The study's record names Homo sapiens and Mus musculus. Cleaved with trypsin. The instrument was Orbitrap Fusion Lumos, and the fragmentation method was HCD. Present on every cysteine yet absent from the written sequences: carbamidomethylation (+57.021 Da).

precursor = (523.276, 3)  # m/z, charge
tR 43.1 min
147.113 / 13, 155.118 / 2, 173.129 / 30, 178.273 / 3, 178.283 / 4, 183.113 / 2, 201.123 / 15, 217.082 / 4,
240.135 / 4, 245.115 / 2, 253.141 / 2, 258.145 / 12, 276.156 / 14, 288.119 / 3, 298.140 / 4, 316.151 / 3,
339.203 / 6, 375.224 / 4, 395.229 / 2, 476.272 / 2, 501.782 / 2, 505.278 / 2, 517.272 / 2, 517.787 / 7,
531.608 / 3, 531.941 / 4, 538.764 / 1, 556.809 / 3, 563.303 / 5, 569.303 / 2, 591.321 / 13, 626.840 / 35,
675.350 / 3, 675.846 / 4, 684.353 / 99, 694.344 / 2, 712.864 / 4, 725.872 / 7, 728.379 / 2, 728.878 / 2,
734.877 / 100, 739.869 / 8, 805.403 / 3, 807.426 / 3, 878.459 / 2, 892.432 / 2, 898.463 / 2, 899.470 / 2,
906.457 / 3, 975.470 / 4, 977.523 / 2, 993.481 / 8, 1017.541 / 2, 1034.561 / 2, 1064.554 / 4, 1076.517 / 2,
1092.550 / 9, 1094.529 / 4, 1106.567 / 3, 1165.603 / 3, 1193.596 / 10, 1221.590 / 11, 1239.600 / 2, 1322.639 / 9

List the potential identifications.
VTDAFARLMSTVEK (confidence 0.99)

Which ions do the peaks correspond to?
147.113: y(1), 173.129: a(2), 183.113: b(2)-H2O, 201.123: b(2), 217.082: int(TD), 258.145: y(2)-H2O, 276.156: y(2), 288.119: int(TDA), 298.140: b(3)-H2O, 316.151: b(3), 375.224: y(3), 476.272: y(4), 517.272: precursor-H2O+++, 517.787: y(9)++, 563.303: y(5), 591.321: y(10)++, 626.840: y(11)++, 675.350: y(12)-H2O++, 675.846: y(12)-NH3++, 684.353: y(12)++, 694.344: y(6), 725.872: y(13)-H2O++, 734.877: y(13)++, 807.426: y(7), 1017.541: y(9)-NH3, 1034.561: y(9), 1064.554: a(10), 1092.550: b(10), 1165.603: a(11), 1193.596: b(11)

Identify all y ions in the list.
y1, y2, y3, y4, y5, y6, y7, y9, y10, y11, y12 and y13.

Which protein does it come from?
Aftiphilin (AFTPH, Q6ULP2, Homo sapiens), residues 869 to 882.

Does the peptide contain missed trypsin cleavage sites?
Missed cleavage count: 1; located after R7.